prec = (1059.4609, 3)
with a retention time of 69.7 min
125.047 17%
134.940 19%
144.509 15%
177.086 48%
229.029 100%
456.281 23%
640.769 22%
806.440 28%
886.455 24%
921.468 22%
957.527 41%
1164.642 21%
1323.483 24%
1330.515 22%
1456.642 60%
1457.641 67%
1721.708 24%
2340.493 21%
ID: KEVVSLTEAC(cam)C(cam)AEGADPDC(cam)YDTRTSALSA
Est. probability: 0.60
Observed mass: 3175.361 Da
Annotation:
125.047 17% n/a
134.940 19% n/a
144.509 15% n/a
177.086 48% y2
229.029 100% n/a
456.281 23% b4
640.769 22% n/a
806.440 28% y8
886.455 24% n/a
921.468 22% y9
957.527 41% b9
1164.642 21% n/a
1323.483 24% n/a
1330.515 22% n/a
1456.642 60% y13
1457.641 67% y13 M+1
1721.708 24% n/a
2340.493 21% n/a

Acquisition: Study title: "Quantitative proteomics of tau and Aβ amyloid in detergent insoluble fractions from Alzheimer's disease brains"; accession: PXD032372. The sample analysed here came from Homo sapiens. Conditions of this sample: material: frontal cortex; clinical group: Alzheimer's disease. The protease used was Lys-N. MS/MS on Orbitrap Eclipse, fragmentation by HCD.